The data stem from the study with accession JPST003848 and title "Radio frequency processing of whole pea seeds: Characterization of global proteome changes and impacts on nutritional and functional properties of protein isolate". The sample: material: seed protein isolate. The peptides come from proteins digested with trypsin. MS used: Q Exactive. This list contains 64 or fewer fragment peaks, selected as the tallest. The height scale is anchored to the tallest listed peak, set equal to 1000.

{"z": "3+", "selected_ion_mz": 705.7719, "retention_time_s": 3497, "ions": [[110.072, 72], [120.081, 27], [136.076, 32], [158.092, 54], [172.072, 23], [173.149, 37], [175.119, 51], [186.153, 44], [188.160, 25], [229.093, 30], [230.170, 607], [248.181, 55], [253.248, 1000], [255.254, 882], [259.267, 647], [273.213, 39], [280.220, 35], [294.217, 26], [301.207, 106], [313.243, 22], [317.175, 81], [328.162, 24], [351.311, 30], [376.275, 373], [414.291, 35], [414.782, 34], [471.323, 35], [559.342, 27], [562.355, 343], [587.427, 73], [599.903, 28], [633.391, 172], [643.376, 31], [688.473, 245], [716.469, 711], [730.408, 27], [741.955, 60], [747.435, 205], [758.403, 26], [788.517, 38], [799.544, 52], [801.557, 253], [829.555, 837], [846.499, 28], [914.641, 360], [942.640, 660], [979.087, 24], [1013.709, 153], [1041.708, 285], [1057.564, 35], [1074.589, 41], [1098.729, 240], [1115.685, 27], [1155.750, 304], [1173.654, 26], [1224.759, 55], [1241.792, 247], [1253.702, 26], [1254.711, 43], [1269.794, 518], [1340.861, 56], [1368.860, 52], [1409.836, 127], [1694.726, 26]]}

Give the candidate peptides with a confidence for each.
  (tmt)-K(tmt)ELLVGGNVNAWK(tmt) (0.99)

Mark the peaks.
376.28 = y1 +K(tmt), 562.36 = y2 +W, 633.39 = y3 +A, 747.44 = y4 +N, 846.50 = y5 +V, 1074.59 = y8 +GGN, 1173.65 = y9 +V, 587.43 = b1 +(tmt)-K(tmt), 294.22 = b1 2+, 716.47 = b2 +E, 829.56 = b3 +L, 942.64 = b4 +L, 1041.71 = b5 +V, 1098.73 = b6 +G, 1155.75 = b7 +G, 1269.79 = b8 +N, 1368.86 = b9 +V, 741.96 = b10 2+ +N, 730.41 = y4-NH3, 1057.56 = y8-NH3, 688.47 = a2, 801.56 = a3, 914.64 = a4, 1013.71 = a5, 1241.79 = a8, 1340.86 = a9, 172.07 = int GN, 229.09 = int GGN, 328.16 = int NVN, 230.17 = whole tag

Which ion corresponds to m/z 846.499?
m/z 846.499 represents y5, namely the last 5 residues (VNAWK), charge 1+.

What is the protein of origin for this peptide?
Phytocyanin domain-containing protein (KIW84_051134, A0A9D4WNC8, Pisum sativum), residues 25 to 37.

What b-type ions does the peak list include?
b1, b2, b3, b4, b5, b6, b7, b8, b9 and b10.

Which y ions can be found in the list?
y1, y2, y3, y4, y5, y8 and y9.